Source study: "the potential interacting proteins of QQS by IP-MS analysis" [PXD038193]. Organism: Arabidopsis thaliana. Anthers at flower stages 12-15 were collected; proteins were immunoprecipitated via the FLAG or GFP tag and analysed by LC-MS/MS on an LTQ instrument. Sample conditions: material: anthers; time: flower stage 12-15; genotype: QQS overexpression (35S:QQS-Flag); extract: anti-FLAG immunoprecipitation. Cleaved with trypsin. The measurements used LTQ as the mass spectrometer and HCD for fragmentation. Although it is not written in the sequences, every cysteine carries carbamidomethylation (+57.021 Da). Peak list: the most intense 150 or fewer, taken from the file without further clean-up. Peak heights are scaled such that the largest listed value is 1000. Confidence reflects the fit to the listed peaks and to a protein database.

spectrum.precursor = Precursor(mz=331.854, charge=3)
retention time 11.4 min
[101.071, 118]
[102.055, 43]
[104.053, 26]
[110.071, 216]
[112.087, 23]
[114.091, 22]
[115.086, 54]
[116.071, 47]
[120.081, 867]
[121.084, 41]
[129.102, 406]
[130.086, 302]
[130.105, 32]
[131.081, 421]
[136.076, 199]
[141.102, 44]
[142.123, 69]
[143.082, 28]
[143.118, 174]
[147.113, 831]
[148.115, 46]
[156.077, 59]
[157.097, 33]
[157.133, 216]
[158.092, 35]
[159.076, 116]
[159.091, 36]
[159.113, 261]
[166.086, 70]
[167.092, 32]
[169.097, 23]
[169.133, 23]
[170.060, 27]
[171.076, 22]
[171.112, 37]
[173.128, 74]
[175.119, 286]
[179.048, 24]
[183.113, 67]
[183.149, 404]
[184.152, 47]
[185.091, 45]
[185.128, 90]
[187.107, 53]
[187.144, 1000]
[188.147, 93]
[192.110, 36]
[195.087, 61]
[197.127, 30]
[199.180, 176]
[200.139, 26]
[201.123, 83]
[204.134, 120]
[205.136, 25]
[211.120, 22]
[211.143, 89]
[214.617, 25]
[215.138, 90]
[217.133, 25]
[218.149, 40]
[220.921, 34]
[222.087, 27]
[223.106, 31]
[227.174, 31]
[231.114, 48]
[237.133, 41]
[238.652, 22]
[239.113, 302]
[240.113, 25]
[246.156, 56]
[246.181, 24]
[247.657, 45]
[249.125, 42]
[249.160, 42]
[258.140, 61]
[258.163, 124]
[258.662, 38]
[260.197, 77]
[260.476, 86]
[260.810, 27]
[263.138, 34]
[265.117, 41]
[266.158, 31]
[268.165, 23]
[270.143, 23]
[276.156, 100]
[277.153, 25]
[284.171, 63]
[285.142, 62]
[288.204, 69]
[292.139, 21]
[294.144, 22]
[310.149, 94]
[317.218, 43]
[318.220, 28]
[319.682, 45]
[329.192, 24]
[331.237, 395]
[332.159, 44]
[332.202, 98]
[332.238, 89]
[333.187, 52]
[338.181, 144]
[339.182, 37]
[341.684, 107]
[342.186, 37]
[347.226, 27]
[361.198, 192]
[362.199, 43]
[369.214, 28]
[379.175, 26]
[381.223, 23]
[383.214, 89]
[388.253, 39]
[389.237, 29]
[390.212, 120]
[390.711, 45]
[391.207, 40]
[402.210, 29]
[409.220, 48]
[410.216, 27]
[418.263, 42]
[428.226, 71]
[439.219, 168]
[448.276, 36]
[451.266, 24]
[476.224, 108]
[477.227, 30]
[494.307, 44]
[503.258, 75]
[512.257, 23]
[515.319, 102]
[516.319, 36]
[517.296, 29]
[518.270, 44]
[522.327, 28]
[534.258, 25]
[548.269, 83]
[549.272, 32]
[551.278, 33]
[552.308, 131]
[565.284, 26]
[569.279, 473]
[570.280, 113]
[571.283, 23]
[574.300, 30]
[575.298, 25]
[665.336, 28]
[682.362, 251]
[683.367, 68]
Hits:
* TIPLGEHAR - 0.50
* TIPIGEHAR - 0.50
Leucine and isoleucine cannot be told apart here.
Marked peaks for the first candidate: 102.055 (immonium E); 110.071 (immonium H); 112.087 (immonium R-NH3); 158.092 (y(1)-NH3); 175.119 (y(1)); 187.144 (a(2)); 188.147 (a(2) iso1); 192.110 (y(3) 2+); 197.127 (b(2)-H2O); 215.138 (b(2)); 246.156 (y(2)); 260.476 (y(7) 3+); 260.810 (y(7) 3+ iso1); 268.165 (internal PLG); 285.142 (y(5) 2+); 341.684 (y(6) 2+); 342.186 (y(6) 2+ iso1); 383.214 (y(3)); 390.212 (y(7) 2+); 390.711 (y(7) 2+ iso1); 410.216 (b(8) 2+); 512.257 (y(4)); 569.279 (y(5)); 570.280 (y(5) iso1); 571.283 (y(5) iso2); 665.336 (y(6)-NH3); 682.362 (y(6)); 683.367 (y(6) iso1)